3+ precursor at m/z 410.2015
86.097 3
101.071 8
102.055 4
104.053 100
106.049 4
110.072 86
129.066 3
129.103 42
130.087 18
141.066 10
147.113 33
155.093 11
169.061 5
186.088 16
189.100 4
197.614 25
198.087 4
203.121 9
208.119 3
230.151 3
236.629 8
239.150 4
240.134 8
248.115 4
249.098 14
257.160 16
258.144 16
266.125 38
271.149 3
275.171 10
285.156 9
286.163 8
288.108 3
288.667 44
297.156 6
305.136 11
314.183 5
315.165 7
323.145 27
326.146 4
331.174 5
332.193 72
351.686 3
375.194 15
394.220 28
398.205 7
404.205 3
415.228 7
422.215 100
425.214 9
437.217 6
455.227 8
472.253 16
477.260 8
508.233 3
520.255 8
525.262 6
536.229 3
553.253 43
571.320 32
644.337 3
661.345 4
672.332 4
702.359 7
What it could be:
#1 HKQFHADMSK 0.35
#2 another sequence or form 0.65
Fragment assignments:
147.113 y1
394.220 b3
197.614 b3 2+
271.149 b4 2+
375.194 b6 2+
129.103 y1-H2O
130.087 y1-NH3
189.100 b3-NH3 2+
101.071 imm. Q
104.053 imm. M
110.072 imm. H

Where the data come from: Apparently 1 µg total protein injected on a Q Exactive with a 12 cm column at room temperature; acetic acid may have been used in extraction. The proteins had been digested by trypsin. Dissociation method: HCD.